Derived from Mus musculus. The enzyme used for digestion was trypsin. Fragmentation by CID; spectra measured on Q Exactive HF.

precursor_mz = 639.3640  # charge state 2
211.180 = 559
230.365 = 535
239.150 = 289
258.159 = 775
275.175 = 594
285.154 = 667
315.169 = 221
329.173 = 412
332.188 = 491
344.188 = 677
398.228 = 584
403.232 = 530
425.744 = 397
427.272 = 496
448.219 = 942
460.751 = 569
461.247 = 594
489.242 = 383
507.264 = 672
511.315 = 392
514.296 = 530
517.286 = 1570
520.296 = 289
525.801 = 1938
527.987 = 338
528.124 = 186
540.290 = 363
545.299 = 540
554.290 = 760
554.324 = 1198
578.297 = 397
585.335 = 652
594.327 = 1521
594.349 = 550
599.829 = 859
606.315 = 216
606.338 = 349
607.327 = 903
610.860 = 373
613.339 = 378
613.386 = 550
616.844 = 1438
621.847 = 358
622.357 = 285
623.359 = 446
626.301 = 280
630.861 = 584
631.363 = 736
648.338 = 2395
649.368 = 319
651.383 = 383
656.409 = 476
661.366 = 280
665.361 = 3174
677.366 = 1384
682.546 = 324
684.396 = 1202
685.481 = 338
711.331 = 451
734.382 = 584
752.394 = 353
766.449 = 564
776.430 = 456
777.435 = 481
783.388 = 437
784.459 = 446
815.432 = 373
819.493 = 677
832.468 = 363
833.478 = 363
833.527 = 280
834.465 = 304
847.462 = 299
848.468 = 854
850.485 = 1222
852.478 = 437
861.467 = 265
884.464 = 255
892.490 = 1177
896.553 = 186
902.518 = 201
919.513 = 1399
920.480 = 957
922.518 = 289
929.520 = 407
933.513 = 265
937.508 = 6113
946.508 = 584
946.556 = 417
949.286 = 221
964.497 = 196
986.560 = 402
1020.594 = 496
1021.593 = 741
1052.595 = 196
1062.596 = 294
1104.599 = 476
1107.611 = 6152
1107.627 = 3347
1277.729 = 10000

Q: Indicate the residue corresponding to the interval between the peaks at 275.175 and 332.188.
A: A gap of 57.013 fits glycine (G), residue mass 57.021.

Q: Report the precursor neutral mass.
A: Neutral mass: 1276.713 Da; formula: (m/z − 1.00728) × 2.

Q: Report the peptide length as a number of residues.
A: 12 residues long.

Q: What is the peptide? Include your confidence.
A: GLGLSK[+57.0215]AYVGQK
Certainty: 0.90

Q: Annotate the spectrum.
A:
275.175 y2
285.154 internal VGQ
315.169 y3-NH3
332.188 y3
425.744 y7 2+
448.219 internal YVGQ
460.751 y8-NH3 2+
517.286 y9-NH3 2+
525.801 y9 2+
545.299 y10-H2O 2+
594.327 y5
610.860 y11 2+
630.861 parent-NH3 2+
631.363 parent-NH3 2+ isotope
648.338 y6-NH3
656.409 a7
665.361 y6
684.396 b7
847.462 b8
850.485 y7
919.513 y8-H2O
920.480 y8-NH3
929.520 b9-NH3
937.508 y8
1107.611 y10

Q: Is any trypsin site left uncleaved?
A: No.

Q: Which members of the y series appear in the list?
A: y2, y3, y5, y6, y7, y8, y9, y10 and y11.

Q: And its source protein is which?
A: Filamin-A (Flna, Q8BTM8), residues 2564 to 2575.

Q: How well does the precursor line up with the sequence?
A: Theory gives m/z 639.3642; the error is then -0.4 ppm.